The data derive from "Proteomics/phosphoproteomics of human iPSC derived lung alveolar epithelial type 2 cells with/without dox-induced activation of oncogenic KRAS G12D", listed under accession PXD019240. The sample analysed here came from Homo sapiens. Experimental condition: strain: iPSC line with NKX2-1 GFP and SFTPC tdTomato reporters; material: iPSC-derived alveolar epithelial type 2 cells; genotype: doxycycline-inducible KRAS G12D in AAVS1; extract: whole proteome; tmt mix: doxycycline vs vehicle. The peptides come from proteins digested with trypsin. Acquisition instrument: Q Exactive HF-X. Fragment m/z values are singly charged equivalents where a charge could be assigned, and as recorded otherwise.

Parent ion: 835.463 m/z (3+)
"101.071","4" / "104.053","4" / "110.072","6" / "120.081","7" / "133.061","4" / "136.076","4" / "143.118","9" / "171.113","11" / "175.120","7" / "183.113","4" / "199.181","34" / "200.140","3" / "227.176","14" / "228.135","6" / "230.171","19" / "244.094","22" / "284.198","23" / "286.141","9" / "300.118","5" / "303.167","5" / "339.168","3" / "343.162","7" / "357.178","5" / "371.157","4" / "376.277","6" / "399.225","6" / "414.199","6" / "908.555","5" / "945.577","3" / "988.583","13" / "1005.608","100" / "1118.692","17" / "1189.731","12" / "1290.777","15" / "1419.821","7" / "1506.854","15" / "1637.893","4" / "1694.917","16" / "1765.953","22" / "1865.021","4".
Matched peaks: 101.071 [imm(Q)], 104.053 [imm(M)], 120.081 [imm(F)], 143.118 [int. IG-CO], 171.113 [int. IG], 175.120 [y(1)+], 199.181 [a(2)+], 200.140 [int. QV-CO], 227.176 [b(2)+], 228.135 [int. QV], 230.171 [cleaved tag], 244.094 [int. DQ], 284.198 [b(3)+], 286.141 [int. GLD], 343.162 [int. DQV], 357.178 [int. LDQ], 399.225 [int. IGLD], 414.199 [int. GLDQ], 908.555 [y(6)+], 988.583 [y(7)-NH3+], 1005.608 [y(7)+], 1118.692 [y(8)+], 1189.731 [y(9)+], 1290.777 [y(10)+], 1419.821 [y(11)+], 1506.854 [y(12)+], 1637.893 [y(13)+], 1694.917 [y(14)+], 1765.953 [y(15)+], 1865.021 [y(16)+]
Best candidate: IIGLDQVAGMSETALPGAFK[TMT6plex]TR
How sure: 99%
Next best: none in contention
Molecular formula: C108[13C]4H187N28[15N]O33S | Calculated monoisotopic mass: 2503.3671 Da | Matched intensity: 90% | From protein: Myosin-9 (MYH9, P35579) | Protein positions: 618-639 | Protein's organism: Homo sapiens | Measured neutral mass: 2503.367 Da | Residues the ladder does not order: L4-Q6, G17-T21